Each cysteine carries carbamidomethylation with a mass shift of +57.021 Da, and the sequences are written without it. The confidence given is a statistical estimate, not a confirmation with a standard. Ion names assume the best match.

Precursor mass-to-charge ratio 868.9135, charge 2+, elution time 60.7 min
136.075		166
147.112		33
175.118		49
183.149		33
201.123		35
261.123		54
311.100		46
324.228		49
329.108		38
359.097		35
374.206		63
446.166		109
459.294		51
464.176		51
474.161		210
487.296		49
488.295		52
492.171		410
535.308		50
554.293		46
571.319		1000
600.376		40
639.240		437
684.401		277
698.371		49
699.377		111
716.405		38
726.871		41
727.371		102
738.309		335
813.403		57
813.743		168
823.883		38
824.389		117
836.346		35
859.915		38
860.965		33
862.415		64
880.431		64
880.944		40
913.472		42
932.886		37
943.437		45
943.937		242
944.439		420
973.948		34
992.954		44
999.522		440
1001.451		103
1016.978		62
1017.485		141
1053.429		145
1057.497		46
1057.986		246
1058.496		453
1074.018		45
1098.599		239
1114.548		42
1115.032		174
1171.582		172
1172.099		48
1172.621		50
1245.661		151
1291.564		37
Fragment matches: 147.11 is y1; 571.32 is y5; 684.40 is y6; 999.52 is y8; 1098.60 is y9; 1245.66 is y10; 554.29 is y5-NH3; 859.92 is parent-H2O^2
Peptide candidates: {"[+43.0058]-NSSCFVEWIPNNVK": "90%"}
Mods: carbamylation on the N-terminus | Chemical formula: C76H113N21O24S | Error: +7.8 ppm | Intensity explained: 27% | Neutral mass: 1735.812 Da | Stretches of unproven order: N1-C4, E7-W8, P10-V13

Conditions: The sample derives from Homo sapiens. Digestion enzyme: trypsin. MS/MS fragmentation: HCD.